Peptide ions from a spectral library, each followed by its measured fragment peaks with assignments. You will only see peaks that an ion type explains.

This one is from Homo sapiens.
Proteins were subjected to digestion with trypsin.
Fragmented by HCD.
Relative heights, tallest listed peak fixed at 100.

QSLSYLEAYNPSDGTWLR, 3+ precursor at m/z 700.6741
136.076 68 Imm-Y
175.120 15 y1
201.124 7 internal SL
216.099 8 b2
243.135 7 internal LE
278.115 11 internal YN
466.237 32 y8^2
561.269 8 b5-H2O
632.355 34 y5
675.342 8 b6-NH3
692.363 7 b6
747.381 21 y6
803.394 10 b7-H2O
821.408 8 b7
834.413 24 y7
874.437 12 b8-H2O
892.444 9 b8
913.457 10 y8-H2O
931.467 100 y8
1045.510 20 y9
Posterior probability: 99%

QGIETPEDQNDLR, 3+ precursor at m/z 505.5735
101.071 11 a1
102.055 24 Imm-E
143.117 7 internal GI-CO
158.092 4 a2
168.076 8 b2-H2O
171.112 6 internal GI
175.118 31 y1
186.087 9 b2
199.107 15 internal TP
227.102 25 internal PE
243.133 4 internal IE
244.091 10 internal DQ
271.176 9 a3
281.159 7 b3-H2O
282.144 16 b3-NH3
288.202 100 y2
299.171 14 b3
314.162 8 y5-H2O^2
324.118 3 internal PED-H2O
342.127 27 internal PED
403.228 15 y3
410.202 16 b4-H2O
428.211 15 b4
484.722 8 y8-H2O^2
485.216 14 y8-NH3^2
493.730 17 y8^2
501.262 7 a5
511.250 31 b5-H2O
512.238 13 b5-NH3
517.271 45 y4
529.261 27 b5
628.304 22 y5-NH3
645.329 33 y5
743.329 7 y6-NH3
760.356 51 y6
872.379 7 y7-NH3
889.395 15 y7
986.442 6 y8
Posterior probability: 99%

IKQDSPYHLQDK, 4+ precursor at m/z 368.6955
110.072 55 Imm-H
129.103 100 y1-H2O
130.087 30 y1-NH3
136.076 45 Imm-Y
147.113 36 y1
233.130 38 internal PY-CO
244.094 16 internal QD
244.130 6 y2-H2O
251.151 19 internal HL
261.123 9 internal PY
262.140 29 y2
300.826 16 y7^3
301.129 8 internal YH
320.675 31 y5^2
372.188 47 y3-H2O
373.176 9 y3-NH3
390.200 26 y3
398.184 22 internal PYH
402.206 23 y6^2
450.734 80 y7^2
453.562 32 y11^3
459.220 21 internal KQDS
468.248 6 b4-NH3
494.243 23 y8^2
503.285 73 y4
606.790 18 y10-H2O^2
607.282 32 y10-NH3^2
640.343 75 y5
803.408 34 y6
Posterior probability: 99%

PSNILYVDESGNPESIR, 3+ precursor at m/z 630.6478
102.055 20 Imm-E
136.075 95 Imm-Y
175.118 39 y1
187.107 17 internal VD-CO
201.123 9 internal SI
215.102 16 internal VD
217.081 16 internal ES
227.102 9 internal PE
235.143 9 internal YV-CO
245.076 21 internal DE
263.138 6 internal YV
281.123 11 b3-H2O
288.202 13 y2
299.134 28 b3
301.168 41 y5^2
375.235 20 y3
378.165 9 internal YVD
384.223 22 a4
412.218 43 b4
504.277 15 y4
508.277 11 b5-NH3
525.302 34 b5
584.298 6 y5-NH3
601.329 100 y5
671.338 14 b6-NH3
688.358 29 b6
715.374 13 y6
772.393 30 y7
859.424 32 y8
902.453 6 b8
971.443 7 y9-NH3
988.464 12 y9
1103.494 21 y10
Posterior probability: 99%